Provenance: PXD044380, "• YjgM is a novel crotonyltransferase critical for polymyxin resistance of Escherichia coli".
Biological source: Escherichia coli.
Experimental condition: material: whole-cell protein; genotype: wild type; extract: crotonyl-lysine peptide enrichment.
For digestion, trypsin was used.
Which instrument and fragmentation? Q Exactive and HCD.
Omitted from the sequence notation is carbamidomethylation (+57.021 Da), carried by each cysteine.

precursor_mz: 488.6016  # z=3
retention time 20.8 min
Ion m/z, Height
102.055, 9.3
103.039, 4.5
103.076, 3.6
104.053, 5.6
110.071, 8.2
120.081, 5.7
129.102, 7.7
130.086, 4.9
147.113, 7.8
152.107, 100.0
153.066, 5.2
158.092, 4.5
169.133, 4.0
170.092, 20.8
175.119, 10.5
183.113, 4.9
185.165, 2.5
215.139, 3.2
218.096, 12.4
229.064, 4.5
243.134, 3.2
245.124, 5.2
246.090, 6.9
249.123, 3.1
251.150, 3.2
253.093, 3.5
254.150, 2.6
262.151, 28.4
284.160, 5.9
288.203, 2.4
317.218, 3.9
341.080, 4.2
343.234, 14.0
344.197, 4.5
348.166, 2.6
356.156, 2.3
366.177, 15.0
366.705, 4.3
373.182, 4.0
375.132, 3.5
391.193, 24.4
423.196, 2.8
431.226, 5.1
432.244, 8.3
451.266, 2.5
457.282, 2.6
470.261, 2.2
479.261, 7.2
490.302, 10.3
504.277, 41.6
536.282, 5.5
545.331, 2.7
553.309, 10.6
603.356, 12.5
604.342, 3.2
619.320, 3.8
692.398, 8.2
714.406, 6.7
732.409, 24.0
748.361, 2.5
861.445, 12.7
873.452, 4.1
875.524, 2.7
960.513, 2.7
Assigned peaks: 175.119: y1 +R; 262.151: y2 +S; 391.193: y3 +E; 504.277: y4 +L; 366.177: b3 +LDH; 479.261: b4 +L; 536.282: b5 +G; 732.409: b6 +K[Crotonyl]; 366.705: b6++; 861.445: b7 +E; 431.226: b7++; 960.513: b8 +V; 158.092: y1-NH3; 245.124: y2-NH3; 373.182: y3-H2O; 348.166: b3-H2O; 451.266: a4; 215.139: internal LE-CO; 243.134: internal LE; 251.150: internal HL; 253.093: internal DH; 254.150: internal GK[Crotonyl]; 423.196: internal DHLG; 102.055: imm. E; 110.071: imm. H
Match: LDHLGK[Crotonyl]EVLESR (99%)
Modified residues: crotonylation on K6; Calculated mass: 1462.7780 Da; Explained intensity: 42%; Cleavages seen: 9 of 11; Protein's organism: Escherichia coli